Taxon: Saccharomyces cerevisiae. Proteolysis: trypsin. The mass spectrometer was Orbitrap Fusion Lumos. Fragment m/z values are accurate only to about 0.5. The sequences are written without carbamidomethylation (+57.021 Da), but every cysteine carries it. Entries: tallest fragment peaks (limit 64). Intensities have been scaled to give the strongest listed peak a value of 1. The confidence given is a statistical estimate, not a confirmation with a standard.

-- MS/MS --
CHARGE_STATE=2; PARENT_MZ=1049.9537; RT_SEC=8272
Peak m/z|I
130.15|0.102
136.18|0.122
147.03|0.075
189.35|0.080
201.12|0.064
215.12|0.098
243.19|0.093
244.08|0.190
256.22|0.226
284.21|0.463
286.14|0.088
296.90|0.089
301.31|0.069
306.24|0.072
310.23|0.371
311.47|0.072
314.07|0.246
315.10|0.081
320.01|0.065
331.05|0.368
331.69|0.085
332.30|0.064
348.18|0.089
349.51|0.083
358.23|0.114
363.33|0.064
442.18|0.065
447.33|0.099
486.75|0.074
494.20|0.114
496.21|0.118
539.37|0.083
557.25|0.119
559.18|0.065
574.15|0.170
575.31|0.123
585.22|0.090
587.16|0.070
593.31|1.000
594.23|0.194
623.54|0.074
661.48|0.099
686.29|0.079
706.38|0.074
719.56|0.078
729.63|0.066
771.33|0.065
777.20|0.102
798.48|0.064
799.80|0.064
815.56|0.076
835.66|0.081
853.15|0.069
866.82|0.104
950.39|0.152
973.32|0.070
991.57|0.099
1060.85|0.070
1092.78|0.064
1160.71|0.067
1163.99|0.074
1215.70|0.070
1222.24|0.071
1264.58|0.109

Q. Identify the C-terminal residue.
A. Lysine, i.e. K.

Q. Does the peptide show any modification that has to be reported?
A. Yes; phosphorylation on S1.

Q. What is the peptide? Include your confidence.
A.
1) S(+79.97)FNQDYNTVDELPWYK (95%)

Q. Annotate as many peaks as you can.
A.
593.31	y4
310.23	y2
331.05	b3-H3PO4
594.23	y4 isotope
574.15	b5-H3PO4
950.39	y7
136.18	Y immonium
557.25	b4
496.21	y3
1264.58	y10 or b10
130.15	y1-NH3
296.90	b2-H2O
147.03	y1
706.38	y5

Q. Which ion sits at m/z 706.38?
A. That's y5 at m/z 706.38, in other words the last 5 residues (LPWYK), charge 1+.

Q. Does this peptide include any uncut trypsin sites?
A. Missed sites: 0.

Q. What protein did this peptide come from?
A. Protein SFK1 (SFK1, P35735), residues 208 to 223.

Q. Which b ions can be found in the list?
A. b4.